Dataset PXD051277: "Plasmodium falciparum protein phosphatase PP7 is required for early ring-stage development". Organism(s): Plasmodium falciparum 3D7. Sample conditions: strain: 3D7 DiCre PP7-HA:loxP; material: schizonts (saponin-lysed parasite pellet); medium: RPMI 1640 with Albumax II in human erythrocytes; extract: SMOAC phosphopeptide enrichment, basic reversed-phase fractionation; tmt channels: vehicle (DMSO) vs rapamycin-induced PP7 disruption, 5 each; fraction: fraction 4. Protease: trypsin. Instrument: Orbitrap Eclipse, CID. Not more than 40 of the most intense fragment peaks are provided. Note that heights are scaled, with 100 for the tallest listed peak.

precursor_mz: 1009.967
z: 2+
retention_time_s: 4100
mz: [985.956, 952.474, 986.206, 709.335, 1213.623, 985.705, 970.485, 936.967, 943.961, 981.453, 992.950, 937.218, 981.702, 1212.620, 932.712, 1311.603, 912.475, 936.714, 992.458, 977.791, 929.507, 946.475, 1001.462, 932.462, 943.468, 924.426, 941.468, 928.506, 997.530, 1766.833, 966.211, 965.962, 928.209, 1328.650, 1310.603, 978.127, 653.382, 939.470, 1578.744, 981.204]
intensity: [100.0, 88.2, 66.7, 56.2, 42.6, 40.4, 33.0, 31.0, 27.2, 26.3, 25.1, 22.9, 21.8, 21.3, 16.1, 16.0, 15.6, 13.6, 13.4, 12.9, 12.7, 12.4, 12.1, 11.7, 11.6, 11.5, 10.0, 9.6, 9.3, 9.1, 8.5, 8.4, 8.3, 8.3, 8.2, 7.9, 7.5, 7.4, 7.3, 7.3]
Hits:
1) [+229.1629]-NSYDTNS[+79.9663]FQYNK[+229.1629]	0.90
Mods: a TMT 6/10/11-plex tag on the N-terminus, phosphorylation on S7 and a TMT 6/10/11-plex tag on K12 | Calculated mass: 2017.9188 Da | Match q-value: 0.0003 | Species: Plasmodium falciparum | Measured neutral mass: 2017.919 Da | Order taken from the database: N1-D4, T5-N6, F8-Q9, Y10-K12
Fragment assignments:
| m/z | ion |
|---|---|
| 653.38 | y_3+ |
| 709.34 | b_4+ |
| 924.43 | b_6+ |
| 928.51 | y_5+ |
| 997.53 | y_6-H3PO4+ |
| 1001.46 | precursor-NH3++ |
| 1212.62 | y_8-H3PO4+ |
| 1310.60 | y_8+ |